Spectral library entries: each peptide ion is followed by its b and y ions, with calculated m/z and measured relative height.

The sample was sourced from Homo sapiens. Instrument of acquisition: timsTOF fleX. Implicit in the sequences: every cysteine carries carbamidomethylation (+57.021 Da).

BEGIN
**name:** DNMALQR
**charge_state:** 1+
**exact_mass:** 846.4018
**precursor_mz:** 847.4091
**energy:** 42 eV
MZ,Relative,ion
361.118,0.93,b3
432.155,0.80,b4
487.299,0.92,y4
618.339,0.89,y5
732.382,1.00,y6
END

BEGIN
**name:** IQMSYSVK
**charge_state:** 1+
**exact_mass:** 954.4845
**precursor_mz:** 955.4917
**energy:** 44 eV
MZ,Relative,ion
333.213,0.55,y3
373.190,1.00,b3
460.222,0.57,b4
496.277,0.33,y4
710.318,0.32,b6
714.349,0.54,y6
842.408,0.19,y7
END

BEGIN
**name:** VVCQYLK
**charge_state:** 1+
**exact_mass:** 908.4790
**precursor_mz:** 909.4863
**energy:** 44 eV
MZ,Relative,ion
423.260,0.62,y3
487.233,0.47,b4
551.319,0.36,y4
650.297,1.00,b5
711.349,0.84,y5
763.381,0.72,b6
810.418,0.41,y6
END

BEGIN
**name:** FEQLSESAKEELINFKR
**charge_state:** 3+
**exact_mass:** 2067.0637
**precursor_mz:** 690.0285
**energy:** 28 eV
MZ,Relative,ion
450.282,0.49,y3
588.840,0.11,y9^2
605.293,0.78,b5
732.396,1.00,y12^2
775.912,0.60,y13^2
832.454,0.70,y14^2
896.484,0.43,y15^2
961.005,0.68,y16^2
1278.585,0.48,b11
END

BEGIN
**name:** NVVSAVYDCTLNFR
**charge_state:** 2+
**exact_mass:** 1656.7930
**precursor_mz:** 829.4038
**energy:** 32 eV
MZ,Relative,ion
436.230,0.22,y3
471.256,0.93,b5
549.314,0.45,y4
570.325,0.60,b6
650.362,0.20,y5
733.388,0.22,b7
925.420,0.74,y7
1088.483,1.00,y8
1187.551,0.71,y9
1222.577,0.43,b11
1336.620,0.28,b12
1345.620,0.39,y11
1444.689,0.08,y12
END

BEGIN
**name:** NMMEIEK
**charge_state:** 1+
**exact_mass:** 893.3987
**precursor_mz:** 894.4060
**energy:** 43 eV
MZ,Relative,ion
246.091,1.00,b2
377.131,0.27,b3
389.239,0.67,y3
506.174,0.55,b4
518.282,0.22,y4
619.258,0.47,b5
649.323,0.89,y5
748.300,0.61,b6
780.363,0.27,y6
END

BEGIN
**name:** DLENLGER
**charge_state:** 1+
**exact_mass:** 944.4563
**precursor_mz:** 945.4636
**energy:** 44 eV
MZ,Relative,ion
361.183,0.51,y3
585.288,0.75,b5
588.310,0.70,y5
771.352,0.64,b7
830.437,1.00,y7
END

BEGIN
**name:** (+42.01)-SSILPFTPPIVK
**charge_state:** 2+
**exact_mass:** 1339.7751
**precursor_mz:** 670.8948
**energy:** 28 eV
MZ,Relative,ion
330.166,1.00,b3
443.250,0.56,b4
540.303,0.40,b5
553.371,0.46,y5
654.419,0.30,y6
687.371,0.38,b6
898.540,0.40,y8
1011.624,0.12,y9
END

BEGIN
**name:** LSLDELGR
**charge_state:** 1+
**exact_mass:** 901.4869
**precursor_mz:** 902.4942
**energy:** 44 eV
MZ,Relative,ion
345.224,0.44,y3
474.267,0.54,y4
671.361,0.64,b6
702.378,0.84,y6
728.383,1.00,b7
END

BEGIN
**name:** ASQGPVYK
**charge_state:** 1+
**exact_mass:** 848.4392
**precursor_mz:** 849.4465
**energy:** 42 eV
MZ,Relative,ion
310.176,0.82,y2
344.156,0.94,b4
409.245,0.97,y3
506.297,1.00,y4
540.278,0.41,b6
563.319,0.75,y5
691.377,0.92,y6
703.341,0.62,b7
END

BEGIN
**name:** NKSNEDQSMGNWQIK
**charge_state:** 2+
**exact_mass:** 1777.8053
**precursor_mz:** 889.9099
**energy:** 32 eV
MZ,Relative,ion
243.145,0.87,b2
573.263,1.00,b5
688.290,0.48,b6
816.348,0.53,b7
1091.530,0.48,y9
END